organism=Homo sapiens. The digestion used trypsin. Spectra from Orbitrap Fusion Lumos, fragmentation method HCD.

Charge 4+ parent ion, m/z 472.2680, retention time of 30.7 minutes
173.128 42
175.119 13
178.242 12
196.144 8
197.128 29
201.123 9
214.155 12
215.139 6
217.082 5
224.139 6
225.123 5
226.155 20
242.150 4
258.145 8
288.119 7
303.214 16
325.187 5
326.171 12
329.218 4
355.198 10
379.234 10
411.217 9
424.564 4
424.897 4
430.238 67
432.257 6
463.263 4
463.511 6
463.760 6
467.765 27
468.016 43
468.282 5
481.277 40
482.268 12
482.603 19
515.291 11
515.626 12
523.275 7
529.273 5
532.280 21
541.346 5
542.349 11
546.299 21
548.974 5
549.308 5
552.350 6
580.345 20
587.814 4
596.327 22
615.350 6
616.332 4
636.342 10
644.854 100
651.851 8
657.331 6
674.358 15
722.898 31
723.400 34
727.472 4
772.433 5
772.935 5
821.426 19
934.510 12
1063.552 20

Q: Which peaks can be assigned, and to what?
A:
y1: 175.119
y2: 303.214
y3: 432.257
y4: 546.299
y5: 674.358
y6: 821.426
y6++: 411.217
y7: 934.510
y8: 1063.552
y8++: 532.280
y9++: 596.327
y10++: 644.854
y10+++: 430.238
y11+++: 463.263
y12++: 722.898
y12+++: 482.268
y13++: 772.433
y13+++: 515.291
y14+++: 548.974
b2: 242.150
y4-NH3: 529.273
y5-NH3: 657.331
y8-H2O++: 523.275
y9-NH3++: 587.814
y10-NH3++: 636.342
b2-H2O: 224.139
b2-NH3: 225.123
b3-H2O: 325.187
b3-NH3: 326.171
b5-H2O: 481.277
b6-H2O: 580.345
a2: 214.155
precursor-NH3++++: 468.016
internal TV-CO: 173.128
internal VP: 197.128
internal TV: 201.123
internal LT: 215.139
internal PK: 226.155
internal KE: 258.145
internal PKE: 355.198
internal PKEI: 468.282
internal PKEIF: 615.350
y12+++ iso1: 482.603
y13+++ iso1: 515.626
y14+++ iso1: 549.308
y12++ iso1: 723.400
y13++ iso1: 772.935

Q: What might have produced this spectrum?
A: {"QLTVGVPKEIFQNEKR": "confident, 99%"}

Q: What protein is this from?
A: NAD(P) transhydrogenase, mitochondrial (NNT, Q13423), residues 56 to 71.

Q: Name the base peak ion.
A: m/z 644.854 represents y10++, namely the last 10 residues (PKEIFQNEKR), charge 2+.

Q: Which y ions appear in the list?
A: y1, y2, y3, y4, y5, y6, y7, y8, y9, y10, y11, y12, y13 and y14.